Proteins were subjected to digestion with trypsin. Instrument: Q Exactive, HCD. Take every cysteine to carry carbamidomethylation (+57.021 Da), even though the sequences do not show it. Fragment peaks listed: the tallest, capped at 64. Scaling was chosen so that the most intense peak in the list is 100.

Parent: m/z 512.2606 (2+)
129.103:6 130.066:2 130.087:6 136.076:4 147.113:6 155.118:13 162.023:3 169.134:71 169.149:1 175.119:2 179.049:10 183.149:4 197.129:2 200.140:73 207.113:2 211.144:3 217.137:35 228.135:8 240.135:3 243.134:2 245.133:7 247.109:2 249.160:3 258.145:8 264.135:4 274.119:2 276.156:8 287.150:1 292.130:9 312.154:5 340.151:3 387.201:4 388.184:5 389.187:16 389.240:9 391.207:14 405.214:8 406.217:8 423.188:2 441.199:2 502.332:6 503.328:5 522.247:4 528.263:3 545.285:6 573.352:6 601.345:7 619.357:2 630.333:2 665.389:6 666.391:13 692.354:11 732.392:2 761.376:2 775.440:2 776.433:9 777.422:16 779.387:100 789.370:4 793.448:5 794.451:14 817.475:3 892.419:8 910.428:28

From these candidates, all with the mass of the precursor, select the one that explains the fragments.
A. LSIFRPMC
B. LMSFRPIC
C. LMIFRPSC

It is B, LMSFRPIC.

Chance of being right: 0.99
Identified fragments: 179.049 [y1], 292.130 [y2], 389.187 [y3], 545.285 [y4], 692.354 [y5], 779.387 [y6], 910.428 [y7], 245.133 [b2], 732.392 [b6], 528.263 [y4-NH3], 761.376 [y6-H2O], 892.419 [y7-H2O], 217.137 [a2], 391.207 [internal SFR], 522.247 [internal MSFR]